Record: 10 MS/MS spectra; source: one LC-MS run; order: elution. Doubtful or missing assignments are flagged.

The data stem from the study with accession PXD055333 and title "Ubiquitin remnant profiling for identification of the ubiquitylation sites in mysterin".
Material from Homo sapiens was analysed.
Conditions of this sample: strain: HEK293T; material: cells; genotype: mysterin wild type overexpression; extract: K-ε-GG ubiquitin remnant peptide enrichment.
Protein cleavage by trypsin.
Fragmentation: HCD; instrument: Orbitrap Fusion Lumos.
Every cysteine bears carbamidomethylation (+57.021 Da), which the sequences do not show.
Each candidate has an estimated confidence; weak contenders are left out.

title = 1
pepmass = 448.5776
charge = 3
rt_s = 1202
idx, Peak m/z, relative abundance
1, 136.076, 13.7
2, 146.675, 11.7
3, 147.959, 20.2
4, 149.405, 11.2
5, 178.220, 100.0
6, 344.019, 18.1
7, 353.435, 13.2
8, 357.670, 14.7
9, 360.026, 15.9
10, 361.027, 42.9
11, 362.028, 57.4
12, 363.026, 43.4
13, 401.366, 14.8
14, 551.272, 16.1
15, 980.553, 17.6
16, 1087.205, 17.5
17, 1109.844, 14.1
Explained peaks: 551.272 b4, 357.670 b5^2, 136.076 Y immonium
Best candidate: QREHYLK(+114.04)QK, likely, 70%; else QREHYLKQK(+114.04), long shot, 15%
The doubt is over which residue is modified.
From protein: Cilia- and flagella-associated protein 36 (CFAP36, Q96G28)

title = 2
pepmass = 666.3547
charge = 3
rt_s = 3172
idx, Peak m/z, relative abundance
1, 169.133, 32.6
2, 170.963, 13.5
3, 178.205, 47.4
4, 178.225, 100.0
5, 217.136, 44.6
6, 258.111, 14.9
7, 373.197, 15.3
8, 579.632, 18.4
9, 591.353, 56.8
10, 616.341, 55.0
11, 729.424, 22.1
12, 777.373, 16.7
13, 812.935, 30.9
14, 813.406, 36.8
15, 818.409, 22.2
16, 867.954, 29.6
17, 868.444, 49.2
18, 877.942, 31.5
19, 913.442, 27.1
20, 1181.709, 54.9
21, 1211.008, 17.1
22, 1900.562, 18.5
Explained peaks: 616.341 y5, 729.424 y6, 1181.709 y9, 591.353 y9^2, 812.935 y13^2, 867.954 y14-H2O^2, 868.444 y14-NH3^2, 217.136 a2, 258.111 internal-QE
Best candidate: IMQEEGQPLK(+114.04)LPDTKR, very likely, 90%
Bonds covered: 4 of 15; From protein: PAT complex subunit CCDC47 (CCDC47, Q96A33)

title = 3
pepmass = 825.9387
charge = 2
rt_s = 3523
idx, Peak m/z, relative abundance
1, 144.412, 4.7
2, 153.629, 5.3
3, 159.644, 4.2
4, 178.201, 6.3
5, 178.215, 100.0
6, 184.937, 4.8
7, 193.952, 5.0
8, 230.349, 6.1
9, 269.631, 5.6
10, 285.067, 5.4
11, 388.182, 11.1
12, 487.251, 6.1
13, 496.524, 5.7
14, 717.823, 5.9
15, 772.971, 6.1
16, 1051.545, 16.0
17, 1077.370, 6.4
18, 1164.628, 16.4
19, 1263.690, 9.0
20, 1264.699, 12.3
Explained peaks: 1051.545 y8, 1164.628 y9, 1263.690 y10, 388.182 b4, 487.251 b5, 1264.699 y10 13C
Best candidate: SSNVVIK(+114.04)GDFETIK, toss-up, 50%; else SSNVVIKGDFETIK(+114.04), long shot, 10%
The doubt is over which residue is modified.

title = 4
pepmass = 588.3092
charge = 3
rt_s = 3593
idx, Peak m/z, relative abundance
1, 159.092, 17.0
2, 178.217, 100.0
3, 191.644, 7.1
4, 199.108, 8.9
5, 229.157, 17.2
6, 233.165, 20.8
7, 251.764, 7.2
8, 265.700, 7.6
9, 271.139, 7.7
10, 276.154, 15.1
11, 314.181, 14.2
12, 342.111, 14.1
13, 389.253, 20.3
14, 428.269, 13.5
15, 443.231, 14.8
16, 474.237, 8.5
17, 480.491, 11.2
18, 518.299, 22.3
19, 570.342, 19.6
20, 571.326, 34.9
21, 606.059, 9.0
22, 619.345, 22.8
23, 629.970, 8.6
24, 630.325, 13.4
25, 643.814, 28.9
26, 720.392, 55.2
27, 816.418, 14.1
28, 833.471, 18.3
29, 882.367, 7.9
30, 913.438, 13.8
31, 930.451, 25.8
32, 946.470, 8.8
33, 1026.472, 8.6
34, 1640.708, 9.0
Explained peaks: 389.253 y2, 518.299 y3, 619.345 y4, 720.392 y5, 833.471 y6, 428.269 b3, 630.325 b5, 816.418 b6, 930.451 b7, 913.438 b7-NH3, 159.092 W immonium
Best candidate: KWISDWNLTTEK(+114.04)K, likely, 75%; else KWISDWNLTTEKK(+114.04), long shot, 20%
The doubt is over which residue is modified.
From protein: Eukaryotic translation initiation factor 3 subunit M (EIF3M, Q7L2H7)

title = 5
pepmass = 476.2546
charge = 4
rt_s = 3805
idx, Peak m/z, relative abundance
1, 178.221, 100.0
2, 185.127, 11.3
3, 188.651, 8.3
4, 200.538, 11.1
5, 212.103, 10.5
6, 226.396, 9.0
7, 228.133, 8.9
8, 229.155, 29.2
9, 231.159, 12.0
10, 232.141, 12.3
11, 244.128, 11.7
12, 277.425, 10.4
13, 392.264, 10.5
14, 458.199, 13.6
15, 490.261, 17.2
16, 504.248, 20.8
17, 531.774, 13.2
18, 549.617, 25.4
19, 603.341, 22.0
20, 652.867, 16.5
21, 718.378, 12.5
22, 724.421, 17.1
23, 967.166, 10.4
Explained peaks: 490.261 y4, 603.341 y5, 531.774 y9^2, 718.378 y11^2, 549.617 y13^3, 185.127 b2
Best candidate: IAAPNMK(+114.04)AMEKLESVR, toss-up, 50%; else IAAPNMKAMEK(+114.04)LESVR, toss-up, 40%
The doubt is over which residue is modified.
From protein: Structural maintenance of chromosomes protein 1A (SMC1A, Q14683)

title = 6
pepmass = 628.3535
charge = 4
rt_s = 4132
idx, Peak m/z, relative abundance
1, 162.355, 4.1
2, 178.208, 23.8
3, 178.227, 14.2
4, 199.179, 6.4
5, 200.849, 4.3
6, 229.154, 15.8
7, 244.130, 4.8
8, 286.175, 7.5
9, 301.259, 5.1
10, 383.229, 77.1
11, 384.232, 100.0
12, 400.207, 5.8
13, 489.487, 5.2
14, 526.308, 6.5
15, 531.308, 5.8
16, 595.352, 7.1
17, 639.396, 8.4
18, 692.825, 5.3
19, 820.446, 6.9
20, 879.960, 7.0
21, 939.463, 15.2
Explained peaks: 939.463 y8, 879.960 y15^2, 526.308 b4, 639.396 b5
Best candidate: RLQQLLPLK(+114.04)AAPQPSVSCVYK, toss-up, 60%

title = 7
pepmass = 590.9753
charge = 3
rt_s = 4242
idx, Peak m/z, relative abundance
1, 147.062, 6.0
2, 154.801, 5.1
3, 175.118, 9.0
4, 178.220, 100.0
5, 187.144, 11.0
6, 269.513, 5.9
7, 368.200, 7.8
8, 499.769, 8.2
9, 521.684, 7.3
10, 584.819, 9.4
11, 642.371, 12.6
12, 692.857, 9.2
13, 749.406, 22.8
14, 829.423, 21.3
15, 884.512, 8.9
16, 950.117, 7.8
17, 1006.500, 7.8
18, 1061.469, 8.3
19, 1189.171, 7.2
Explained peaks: 175.118 y1, 642.371 y5, 884.512 y6, 584.819 y8^2, 692.857 y10^2, 749.406 y11^2, 829.423 y12^2
Best candidate: ICLTDHFK(+114.04)PLWAR, near certain, 99%
Bonds covered: 7 of 12; From protein: Ubiquitin-fold modifier-conjugating enzyme 1 (UFC1, Q9Y3C8)

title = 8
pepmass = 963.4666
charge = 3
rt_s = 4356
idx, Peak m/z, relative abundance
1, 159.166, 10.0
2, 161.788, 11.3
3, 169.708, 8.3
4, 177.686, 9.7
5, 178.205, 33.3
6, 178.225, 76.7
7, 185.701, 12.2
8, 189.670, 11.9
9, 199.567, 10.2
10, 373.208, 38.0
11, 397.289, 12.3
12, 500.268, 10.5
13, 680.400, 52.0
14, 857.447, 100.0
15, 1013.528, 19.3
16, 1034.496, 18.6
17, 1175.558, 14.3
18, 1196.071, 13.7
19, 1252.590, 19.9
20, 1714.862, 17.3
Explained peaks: 373.208 y3, 680.400 y6, 1013.528 y9, 857.447 y14^2, 1252.590 y21^2
Best candidate: VATLNSEEESDPPTYK(+114.04)DAFPPLPEK, toss-up, 60%

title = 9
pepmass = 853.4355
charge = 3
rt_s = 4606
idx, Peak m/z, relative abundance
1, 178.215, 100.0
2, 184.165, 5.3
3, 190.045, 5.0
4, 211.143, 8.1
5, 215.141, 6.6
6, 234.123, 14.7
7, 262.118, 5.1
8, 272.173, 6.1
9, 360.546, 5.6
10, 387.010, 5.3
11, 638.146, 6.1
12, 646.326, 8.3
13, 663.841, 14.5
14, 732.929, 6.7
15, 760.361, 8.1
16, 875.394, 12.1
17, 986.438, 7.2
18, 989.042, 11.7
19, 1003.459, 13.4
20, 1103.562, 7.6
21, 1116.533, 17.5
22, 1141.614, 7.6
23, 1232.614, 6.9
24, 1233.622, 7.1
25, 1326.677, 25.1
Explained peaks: 646.326 y5, 760.361 y6, 875.394 y7, 1003.459 y8, 1116.533 y9, 1326.677 y11, 663.841 y11^2, 262.118 b2, 1232.614 b10, 986.438 y8-NH3, 234.123 a2, 211.143 internal-PL, 1233.622 b10 13C
Best candidate: NFLSK(+114.04)TVQAEPLIQDNPECLK, very likely, 90%
Bonds covered: 7 of 20; From protein: Kelch-like protein 7 (KLHL7, Q8IXQ5)

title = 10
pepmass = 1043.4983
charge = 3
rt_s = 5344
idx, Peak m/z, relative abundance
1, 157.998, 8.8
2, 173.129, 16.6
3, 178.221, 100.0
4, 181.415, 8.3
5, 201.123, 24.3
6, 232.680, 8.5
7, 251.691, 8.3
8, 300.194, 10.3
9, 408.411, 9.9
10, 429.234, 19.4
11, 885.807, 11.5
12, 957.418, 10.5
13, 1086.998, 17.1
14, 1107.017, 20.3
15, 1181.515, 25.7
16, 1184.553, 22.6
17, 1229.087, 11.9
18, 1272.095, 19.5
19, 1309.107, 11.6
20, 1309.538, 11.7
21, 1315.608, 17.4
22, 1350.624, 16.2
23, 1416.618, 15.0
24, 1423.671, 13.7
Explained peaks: 1181.515 y11, 1423.671 y12, 1184.553 y21^2, 1350.624 y25^2, 201.123 b2, 300.194 b3, 429.234 b4, 173.129 a2
Best candidate: SLVEASSSGVSVLSLCEK(+114.04)GDAMIMEETGK, toss-up, 60%